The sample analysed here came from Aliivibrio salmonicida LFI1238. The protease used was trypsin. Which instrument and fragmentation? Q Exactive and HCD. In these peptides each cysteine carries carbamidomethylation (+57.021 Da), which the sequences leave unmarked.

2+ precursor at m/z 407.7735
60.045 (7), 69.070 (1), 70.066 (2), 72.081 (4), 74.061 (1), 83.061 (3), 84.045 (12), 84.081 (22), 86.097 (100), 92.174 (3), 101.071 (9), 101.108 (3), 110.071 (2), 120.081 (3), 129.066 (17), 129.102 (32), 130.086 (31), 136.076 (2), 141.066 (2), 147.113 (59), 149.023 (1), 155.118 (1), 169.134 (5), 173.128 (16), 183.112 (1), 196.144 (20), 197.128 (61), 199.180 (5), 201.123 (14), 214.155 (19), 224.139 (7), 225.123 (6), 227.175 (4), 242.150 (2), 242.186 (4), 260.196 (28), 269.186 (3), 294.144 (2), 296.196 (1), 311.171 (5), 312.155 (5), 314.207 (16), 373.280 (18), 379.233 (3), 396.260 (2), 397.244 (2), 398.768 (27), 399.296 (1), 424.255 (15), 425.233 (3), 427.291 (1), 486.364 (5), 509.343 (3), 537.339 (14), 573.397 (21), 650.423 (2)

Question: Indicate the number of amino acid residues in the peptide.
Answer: It contains 7 residues.

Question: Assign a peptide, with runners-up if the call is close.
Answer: QISLLLK
Chance of being right: 99%

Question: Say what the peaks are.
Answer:
m/z 60.045: imm S
m/z 84.045: imm Q-NH3
m/z 84.081: imm K-NH3
m/z 86.097: imm L/I
m/z 101.071: a1
m/z 101.108: imm K
m/z 129.102: y1-H2O
m/z 130.086: y1-NH3
m/z 147.113: y1
m/z 173.128: internal IS-CO
m/z 183.112: internal IS-H2O
m/z 199.180: internal LL-CO
m/z 201.123: internal IS
m/z 214.155: a2
m/z 224.139: b2-H2O
m/z 225.123: b2-NH3
m/z 227.175: internal LL
m/z 242.150: b2
m/z 242.186: y2-H2O
m/z 260.196: y2
m/z 296.196: internal ISL-H2O
m/z 311.171: b3-H2O
m/z 312.155: b3-NH3
m/z 314.207: internal ISL
m/z 373.280: y3
m/z 398.768: precursor-H2O++
m/z 424.255: b4-H2O
m/z 427.291: internal ISLL
m/z 486.364: y4
m/z 537.339: b5-H2O
m/z 573.397: y5
m/z 650.423: b6-H2O

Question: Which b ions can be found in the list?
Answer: b2.